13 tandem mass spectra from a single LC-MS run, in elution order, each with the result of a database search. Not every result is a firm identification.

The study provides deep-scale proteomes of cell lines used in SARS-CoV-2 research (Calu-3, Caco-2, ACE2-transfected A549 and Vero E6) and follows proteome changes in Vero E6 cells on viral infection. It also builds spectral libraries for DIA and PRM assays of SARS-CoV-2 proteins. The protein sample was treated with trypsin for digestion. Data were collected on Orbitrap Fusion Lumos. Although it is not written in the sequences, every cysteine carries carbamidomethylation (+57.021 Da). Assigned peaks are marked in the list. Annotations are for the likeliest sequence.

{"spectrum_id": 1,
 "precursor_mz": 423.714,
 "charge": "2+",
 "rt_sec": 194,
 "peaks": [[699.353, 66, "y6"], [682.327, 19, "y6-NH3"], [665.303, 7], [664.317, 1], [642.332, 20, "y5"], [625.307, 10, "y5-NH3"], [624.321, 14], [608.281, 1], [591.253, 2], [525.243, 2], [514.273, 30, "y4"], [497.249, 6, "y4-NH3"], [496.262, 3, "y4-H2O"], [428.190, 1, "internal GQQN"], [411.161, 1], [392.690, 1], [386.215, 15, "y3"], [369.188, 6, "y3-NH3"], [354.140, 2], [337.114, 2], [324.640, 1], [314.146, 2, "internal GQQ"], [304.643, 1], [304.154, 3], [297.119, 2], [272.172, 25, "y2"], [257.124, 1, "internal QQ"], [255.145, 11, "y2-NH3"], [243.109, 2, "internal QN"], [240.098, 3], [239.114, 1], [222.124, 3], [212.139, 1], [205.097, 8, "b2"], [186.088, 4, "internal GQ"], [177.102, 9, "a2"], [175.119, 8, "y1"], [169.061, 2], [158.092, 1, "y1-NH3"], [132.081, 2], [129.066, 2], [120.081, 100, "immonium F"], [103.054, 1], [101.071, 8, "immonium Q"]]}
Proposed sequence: FGQQNPR, probability 0.99
Modifications: none | Elemental formula: C36H55N13O11 | Calculated monoisotopic mass: 845.4144 Da

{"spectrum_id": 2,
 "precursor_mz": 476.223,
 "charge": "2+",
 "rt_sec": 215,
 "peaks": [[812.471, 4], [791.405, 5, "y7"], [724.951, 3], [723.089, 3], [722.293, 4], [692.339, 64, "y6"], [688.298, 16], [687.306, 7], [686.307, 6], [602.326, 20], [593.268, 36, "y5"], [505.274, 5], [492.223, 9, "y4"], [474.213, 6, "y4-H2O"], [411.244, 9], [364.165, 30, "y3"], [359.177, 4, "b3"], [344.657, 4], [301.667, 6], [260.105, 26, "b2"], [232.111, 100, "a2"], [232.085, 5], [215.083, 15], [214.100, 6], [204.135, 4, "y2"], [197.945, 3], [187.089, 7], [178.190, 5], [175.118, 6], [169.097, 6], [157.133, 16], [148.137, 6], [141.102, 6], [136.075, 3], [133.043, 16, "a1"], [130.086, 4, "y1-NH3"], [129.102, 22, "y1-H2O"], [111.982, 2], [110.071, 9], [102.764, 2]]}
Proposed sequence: CVVTQCGK, probability 0.99
Modifications: only the fixed ones | Elemental formula: C37H66N12O13S2 | Calculated monoisotopic mass: 950.4314 Da

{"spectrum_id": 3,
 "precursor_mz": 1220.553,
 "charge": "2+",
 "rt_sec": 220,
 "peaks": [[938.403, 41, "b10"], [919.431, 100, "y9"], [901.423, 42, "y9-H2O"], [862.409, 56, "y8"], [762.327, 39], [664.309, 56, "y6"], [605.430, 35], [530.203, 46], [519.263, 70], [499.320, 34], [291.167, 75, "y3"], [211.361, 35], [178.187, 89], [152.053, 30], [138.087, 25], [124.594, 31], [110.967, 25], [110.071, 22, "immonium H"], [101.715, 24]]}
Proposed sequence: TGNGGAQSQHQNVNQGPTCNVGSK, probability 0.60; else none of these, probability 0.40

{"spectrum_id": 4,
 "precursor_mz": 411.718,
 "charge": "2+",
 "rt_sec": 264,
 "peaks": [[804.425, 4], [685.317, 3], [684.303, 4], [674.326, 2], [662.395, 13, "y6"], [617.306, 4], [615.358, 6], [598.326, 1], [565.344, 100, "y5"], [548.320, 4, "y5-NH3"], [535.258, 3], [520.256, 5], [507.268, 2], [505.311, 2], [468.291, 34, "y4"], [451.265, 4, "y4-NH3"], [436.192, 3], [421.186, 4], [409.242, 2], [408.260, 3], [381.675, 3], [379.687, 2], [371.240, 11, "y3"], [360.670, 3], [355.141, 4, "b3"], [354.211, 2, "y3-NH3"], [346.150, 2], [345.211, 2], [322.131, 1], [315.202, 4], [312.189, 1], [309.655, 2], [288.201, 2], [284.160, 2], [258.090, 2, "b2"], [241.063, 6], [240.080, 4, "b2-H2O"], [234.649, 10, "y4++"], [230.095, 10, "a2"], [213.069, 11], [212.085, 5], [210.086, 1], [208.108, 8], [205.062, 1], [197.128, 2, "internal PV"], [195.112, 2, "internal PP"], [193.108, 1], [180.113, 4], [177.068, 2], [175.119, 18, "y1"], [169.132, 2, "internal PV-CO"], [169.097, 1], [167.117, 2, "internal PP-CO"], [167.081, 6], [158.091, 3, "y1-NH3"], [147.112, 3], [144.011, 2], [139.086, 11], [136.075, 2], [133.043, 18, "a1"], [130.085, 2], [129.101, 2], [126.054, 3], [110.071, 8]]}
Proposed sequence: CPPPPVR, probability 0.99
Modifications: only the fixed ones | Elemental formula: C36H59N11O9S | Calculated monoisotopic mass: 821.4218 Da

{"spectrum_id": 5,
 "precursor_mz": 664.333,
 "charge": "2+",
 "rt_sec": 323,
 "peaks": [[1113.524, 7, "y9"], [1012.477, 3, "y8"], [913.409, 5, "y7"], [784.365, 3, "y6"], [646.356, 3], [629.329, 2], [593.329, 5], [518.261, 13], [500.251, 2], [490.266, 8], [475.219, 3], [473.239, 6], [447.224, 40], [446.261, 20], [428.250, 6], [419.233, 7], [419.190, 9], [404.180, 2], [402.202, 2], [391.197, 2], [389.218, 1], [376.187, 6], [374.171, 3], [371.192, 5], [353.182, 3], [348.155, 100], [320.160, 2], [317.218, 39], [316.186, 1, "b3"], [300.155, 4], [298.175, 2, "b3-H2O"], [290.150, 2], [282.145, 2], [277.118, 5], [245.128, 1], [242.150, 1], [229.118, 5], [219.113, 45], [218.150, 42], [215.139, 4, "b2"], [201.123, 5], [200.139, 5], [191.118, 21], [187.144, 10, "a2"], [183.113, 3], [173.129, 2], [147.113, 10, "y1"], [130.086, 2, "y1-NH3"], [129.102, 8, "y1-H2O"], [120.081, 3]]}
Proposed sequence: TLTVEGCEYKK, probability 0.90
Modifications: only the fixed ones | Elemental formula: C57H94N14O20S | Calculated monoisotopic mass: 1326.6490 Da

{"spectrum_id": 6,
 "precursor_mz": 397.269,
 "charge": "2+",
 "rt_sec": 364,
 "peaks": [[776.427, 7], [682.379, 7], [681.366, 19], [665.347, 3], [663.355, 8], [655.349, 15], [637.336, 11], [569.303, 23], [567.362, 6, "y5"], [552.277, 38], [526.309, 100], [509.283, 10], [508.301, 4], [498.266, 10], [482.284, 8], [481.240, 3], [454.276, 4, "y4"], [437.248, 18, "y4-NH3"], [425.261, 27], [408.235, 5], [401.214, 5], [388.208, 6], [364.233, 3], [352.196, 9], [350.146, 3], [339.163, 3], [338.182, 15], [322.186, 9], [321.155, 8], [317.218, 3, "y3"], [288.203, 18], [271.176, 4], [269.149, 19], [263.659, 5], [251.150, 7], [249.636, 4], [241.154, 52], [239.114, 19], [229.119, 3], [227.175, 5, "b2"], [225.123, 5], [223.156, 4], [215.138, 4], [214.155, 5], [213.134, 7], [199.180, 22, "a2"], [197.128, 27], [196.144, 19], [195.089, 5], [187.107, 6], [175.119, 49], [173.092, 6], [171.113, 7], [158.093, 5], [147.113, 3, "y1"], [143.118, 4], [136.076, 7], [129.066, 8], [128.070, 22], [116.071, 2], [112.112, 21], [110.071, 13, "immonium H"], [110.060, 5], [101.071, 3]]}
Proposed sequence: LILHAVK, probability 0.60; else ILHLLGK, probability 0.15; else IILAVHK, probability 0.05; else ILHLGLK, probability 0.05; else none of these, probability 0.15
More than one sequence is compatible with the scan.

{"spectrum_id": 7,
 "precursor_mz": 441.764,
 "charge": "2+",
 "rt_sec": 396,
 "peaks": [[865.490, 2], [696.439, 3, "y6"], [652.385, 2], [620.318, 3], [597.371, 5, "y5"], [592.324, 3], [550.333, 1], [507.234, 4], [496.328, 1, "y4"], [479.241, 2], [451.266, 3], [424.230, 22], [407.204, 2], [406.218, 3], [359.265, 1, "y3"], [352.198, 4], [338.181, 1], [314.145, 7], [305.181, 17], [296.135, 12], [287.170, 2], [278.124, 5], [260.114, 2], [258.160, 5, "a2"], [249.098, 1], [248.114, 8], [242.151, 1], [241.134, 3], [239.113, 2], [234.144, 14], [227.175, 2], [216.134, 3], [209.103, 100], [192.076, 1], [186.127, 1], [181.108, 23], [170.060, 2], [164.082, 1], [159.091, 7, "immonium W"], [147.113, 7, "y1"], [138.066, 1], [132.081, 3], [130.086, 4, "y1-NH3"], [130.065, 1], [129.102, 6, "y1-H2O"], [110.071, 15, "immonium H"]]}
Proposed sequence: WVTHLVK, probability 0.99
Modifications: none | Elemental formula: C43H67N11O9 | Calculated monoisotopic mass: 881.5123 Da

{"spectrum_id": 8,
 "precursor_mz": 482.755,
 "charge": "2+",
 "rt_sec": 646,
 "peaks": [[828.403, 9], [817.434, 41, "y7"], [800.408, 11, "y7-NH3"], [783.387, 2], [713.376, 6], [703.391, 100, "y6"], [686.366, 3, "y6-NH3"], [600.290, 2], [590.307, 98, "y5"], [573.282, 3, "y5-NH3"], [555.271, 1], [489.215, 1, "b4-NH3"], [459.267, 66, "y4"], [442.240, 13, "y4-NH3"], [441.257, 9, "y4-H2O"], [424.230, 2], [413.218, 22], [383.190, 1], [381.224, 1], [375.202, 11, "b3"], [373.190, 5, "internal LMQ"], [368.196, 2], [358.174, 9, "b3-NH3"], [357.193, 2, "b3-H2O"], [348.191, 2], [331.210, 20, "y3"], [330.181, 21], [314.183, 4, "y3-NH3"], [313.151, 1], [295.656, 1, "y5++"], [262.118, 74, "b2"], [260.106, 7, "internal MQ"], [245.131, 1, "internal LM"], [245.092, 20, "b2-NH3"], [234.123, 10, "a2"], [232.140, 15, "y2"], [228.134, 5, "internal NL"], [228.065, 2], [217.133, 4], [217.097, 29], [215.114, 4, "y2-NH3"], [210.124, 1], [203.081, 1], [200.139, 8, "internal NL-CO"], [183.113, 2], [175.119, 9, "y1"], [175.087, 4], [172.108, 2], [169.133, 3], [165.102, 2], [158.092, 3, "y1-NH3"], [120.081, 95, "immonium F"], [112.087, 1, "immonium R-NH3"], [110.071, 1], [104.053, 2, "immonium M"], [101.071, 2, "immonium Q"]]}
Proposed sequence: FNLMQVGR, probability 0.99
Modifications: none | Elemental formula: C42H69N13O11S | Calculated monoisotopic mass: 963.4960 Da

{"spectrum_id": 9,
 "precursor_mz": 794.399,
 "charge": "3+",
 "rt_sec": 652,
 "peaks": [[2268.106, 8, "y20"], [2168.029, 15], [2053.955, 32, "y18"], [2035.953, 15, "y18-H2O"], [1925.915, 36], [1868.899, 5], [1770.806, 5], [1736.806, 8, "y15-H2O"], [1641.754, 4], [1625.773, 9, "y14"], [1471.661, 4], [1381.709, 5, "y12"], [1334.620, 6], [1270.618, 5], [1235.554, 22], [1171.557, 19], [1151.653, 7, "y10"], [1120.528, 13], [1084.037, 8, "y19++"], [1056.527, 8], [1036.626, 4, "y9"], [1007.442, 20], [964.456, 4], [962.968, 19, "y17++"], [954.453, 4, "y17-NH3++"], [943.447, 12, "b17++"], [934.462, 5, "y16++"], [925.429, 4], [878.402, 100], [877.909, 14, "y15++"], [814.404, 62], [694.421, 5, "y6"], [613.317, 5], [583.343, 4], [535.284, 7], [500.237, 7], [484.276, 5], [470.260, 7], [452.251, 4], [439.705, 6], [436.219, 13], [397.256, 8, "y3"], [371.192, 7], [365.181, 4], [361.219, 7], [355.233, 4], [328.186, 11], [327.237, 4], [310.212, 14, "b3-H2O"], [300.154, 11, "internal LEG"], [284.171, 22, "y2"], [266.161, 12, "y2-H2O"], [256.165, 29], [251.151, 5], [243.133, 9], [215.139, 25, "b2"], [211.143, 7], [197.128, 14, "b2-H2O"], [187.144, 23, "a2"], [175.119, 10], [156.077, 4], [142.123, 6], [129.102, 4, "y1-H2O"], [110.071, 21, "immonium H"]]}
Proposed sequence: LTLEGLEEDDDDRVSPTVLHK, probability 0.99
Modifications: none | Elemental formula: C101H165N27O39 | Calculated monoisotopic mass: 2380.1758 Da

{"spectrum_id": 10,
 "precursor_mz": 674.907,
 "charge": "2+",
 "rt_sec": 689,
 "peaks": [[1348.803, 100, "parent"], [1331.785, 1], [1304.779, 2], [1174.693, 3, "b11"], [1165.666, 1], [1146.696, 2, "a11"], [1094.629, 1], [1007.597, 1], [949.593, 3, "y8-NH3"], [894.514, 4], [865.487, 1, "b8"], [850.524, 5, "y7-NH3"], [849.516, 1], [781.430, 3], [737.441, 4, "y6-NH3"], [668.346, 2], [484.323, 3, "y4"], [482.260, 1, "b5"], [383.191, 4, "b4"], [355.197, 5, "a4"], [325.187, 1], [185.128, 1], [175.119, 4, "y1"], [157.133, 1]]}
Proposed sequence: (-17.03)-QTGIVLNRPVLR, probability 0.90
Modifications: cyclisation to pyroglutamate on the N-terminus | Elemental formula: C60H105N19O16 | Calculated monoisotopic mass: 1347.7987 Da

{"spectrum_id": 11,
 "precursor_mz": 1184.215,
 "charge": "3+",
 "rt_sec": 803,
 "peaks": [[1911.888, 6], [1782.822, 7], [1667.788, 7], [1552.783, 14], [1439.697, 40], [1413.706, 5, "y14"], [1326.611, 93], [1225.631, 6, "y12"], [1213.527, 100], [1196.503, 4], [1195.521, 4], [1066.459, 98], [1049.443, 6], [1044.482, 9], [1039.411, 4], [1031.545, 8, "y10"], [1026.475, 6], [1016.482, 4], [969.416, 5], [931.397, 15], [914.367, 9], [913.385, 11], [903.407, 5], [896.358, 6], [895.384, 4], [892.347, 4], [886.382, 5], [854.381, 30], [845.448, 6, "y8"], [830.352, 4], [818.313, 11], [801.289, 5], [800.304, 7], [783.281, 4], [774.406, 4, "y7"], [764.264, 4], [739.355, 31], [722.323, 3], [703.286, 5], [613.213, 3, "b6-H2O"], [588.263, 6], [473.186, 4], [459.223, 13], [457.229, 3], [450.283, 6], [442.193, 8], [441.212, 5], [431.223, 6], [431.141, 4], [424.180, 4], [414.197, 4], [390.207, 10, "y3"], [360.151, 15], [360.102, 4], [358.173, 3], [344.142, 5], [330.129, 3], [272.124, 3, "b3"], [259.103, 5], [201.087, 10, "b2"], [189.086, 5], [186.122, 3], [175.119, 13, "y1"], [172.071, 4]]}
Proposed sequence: AEAEDDVEIGGTEIVTESEYTSGHSVAGVLDQSR, probability 0.90
Modifications: none | Elemental formula: C147H232N40O62 | Calculated monoisotopic mass: 3549.6231 Da

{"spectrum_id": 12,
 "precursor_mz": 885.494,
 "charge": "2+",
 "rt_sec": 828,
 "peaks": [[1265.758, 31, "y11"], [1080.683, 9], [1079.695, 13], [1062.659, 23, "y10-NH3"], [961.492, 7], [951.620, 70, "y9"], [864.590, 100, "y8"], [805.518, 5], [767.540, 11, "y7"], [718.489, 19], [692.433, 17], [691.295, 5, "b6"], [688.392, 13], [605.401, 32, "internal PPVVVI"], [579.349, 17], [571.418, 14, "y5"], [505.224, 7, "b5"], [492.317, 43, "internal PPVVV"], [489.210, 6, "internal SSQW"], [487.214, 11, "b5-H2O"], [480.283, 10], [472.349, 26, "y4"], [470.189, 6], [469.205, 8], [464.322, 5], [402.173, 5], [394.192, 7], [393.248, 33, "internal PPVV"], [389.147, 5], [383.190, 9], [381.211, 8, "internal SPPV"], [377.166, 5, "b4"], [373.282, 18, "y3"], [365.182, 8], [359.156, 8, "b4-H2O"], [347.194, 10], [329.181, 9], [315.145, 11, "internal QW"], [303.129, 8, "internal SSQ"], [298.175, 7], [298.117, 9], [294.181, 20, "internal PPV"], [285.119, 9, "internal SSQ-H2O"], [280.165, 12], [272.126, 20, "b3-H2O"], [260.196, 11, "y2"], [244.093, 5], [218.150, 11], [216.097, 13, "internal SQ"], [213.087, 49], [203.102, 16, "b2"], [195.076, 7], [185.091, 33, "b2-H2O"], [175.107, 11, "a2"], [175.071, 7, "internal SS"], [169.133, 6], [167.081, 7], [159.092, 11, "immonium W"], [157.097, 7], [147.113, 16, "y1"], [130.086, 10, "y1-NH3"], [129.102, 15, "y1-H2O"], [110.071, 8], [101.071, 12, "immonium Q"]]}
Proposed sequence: TTSSQWQSPPVVVILK, probability 0.99
Modifications: none | Elemental formula: C81H132N20O24 | Calculated monoisotopic mass: 1768.9723 Da

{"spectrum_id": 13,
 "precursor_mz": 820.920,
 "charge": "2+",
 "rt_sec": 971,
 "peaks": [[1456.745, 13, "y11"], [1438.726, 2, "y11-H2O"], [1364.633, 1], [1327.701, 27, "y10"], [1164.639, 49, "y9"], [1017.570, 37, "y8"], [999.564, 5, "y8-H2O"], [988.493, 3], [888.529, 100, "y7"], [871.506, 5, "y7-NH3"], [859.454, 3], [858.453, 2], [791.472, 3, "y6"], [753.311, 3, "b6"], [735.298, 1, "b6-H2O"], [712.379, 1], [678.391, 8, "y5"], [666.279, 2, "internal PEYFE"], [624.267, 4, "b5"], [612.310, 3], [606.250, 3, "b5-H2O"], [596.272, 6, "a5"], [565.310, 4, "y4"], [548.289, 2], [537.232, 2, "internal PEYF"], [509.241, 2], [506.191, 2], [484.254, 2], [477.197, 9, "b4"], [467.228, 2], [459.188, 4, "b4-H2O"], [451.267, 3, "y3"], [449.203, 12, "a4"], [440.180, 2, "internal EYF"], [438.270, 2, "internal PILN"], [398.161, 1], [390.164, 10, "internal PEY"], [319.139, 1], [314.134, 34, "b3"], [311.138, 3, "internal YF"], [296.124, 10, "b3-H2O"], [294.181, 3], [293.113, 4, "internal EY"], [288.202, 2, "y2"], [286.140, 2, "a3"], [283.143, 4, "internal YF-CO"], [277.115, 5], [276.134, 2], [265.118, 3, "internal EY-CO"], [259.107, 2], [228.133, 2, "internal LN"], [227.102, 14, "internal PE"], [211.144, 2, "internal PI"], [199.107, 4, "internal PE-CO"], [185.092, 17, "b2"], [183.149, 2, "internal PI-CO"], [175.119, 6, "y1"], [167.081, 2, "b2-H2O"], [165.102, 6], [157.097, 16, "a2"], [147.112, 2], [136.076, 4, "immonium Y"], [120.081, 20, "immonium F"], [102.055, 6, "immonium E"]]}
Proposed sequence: SPEYFEPILNYLR, probability 0.99
Modifications: none | Elemental formula: C78H113N17O22 | Calculated monoisotopic mass: 1639.8246 Da